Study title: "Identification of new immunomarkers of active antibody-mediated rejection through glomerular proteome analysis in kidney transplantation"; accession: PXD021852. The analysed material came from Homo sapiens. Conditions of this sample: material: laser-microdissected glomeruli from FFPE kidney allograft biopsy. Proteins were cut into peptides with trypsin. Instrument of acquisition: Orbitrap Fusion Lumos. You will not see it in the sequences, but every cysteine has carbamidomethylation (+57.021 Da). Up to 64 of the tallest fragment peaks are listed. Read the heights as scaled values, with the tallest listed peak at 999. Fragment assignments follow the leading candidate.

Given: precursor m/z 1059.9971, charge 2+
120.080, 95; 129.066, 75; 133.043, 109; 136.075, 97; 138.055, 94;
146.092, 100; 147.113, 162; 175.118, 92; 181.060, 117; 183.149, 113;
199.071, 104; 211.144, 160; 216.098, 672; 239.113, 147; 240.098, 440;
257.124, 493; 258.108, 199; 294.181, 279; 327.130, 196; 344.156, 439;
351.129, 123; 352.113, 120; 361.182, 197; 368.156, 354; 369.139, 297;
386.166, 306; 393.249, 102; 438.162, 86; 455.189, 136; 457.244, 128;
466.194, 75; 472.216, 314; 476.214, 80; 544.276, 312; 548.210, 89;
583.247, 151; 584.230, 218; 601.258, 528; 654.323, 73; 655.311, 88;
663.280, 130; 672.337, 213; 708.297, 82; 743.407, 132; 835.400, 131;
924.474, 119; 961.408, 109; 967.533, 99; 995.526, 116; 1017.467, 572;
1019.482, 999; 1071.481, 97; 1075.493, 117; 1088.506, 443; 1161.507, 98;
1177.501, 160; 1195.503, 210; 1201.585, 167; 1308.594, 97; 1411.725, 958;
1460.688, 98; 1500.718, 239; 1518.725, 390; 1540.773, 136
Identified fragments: 147.113: y1; 294.181: y2; 457.244: y3; 544.276: y4; 672.337: y5; 835.400: y6; 1195.503: y9; 1308.594: y10; 1518.725: y12; 216.098: b2; 344.156: b3; 472.216: b4; 601.258: b5; 924.474: b8; 654.323: y5-H2O; 655.311: y5-NH3; 1017.467: y8-H2O; 1177.501: y9-H2O; 1500.718: y12-H2O; 199.071: b2-NH3; 327.130: b3-NH3; 455.189: b4-NH3; 583.247: b5-H2O; 584.230: b5-NH3; 183.149: int PL-CO; 211.144: int PL; 240.098: int QE-H2O; 257.124: int QQ; 258.108: int QE; 368.156: int QQE-H2O; 386.166: int QQE; 466.194: int SYQS; 120.080: imm F; 133.043: imm C(cam); 136.075: imm Y
Plausible peptides: {"SQQQEPLLCP(ox)SYQSYFK": "moderate, 70%"}